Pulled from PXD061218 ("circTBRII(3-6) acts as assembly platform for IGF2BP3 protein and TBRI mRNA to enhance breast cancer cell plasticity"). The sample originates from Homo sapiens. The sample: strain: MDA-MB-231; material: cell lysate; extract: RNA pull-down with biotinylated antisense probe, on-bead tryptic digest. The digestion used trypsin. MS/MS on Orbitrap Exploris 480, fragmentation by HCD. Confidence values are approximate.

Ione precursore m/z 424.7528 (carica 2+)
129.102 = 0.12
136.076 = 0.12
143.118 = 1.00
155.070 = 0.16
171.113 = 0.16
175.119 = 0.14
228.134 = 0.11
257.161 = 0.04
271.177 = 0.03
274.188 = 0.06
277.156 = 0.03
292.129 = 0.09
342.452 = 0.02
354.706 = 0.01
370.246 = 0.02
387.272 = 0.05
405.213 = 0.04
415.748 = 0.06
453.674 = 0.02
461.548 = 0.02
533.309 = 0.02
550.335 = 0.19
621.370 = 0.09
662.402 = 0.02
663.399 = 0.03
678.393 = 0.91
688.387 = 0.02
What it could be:
- GIGAYLVR - almost certain, 99%
Calculated mass: 847.4916 Da | Error: -0.6 ppm | Matched intensity: 88% | Specificity: one end was not made by the enzyme
Fragment assignments:
129.102 = 0.12 = ?
136.076 = 0.12 = imm(Y)
143.118 = 1.00 = a2
155.070 = 0.16 = ?
171.113 = 0.16 = b2
175.119 = 0.14 = y1
228.134 = 0.11 = b3
257.161 = 0.04 = y2-NH3
271.177 = 0.03 = ?
274.188 = 0.06 = y2
277.156 = 0.03 = int(YL)
292.129 = 0.09 = int(GAY)
342.452 = 0.02 = ?
354.706 = 0.01 = ?
370.246 = 0.02 = y3-NH3
387.272 = 0.05 = y3
405.213 = 0.04 = int(IGAY)
415.748 = 0.06 = precursor-H2O²⁺
453.674 = 0.02 = ?
461.548 = 0.02 = ?
533.309 = 0.02 = y4-NH3
550.335 = 0.19 = y4
621.370 = 0.09 = y5
662.402 = 0.02 = ?
663.399 = 0.03 = ?
678.393 = 0.91 = y6
688.387 = 0.02 = ?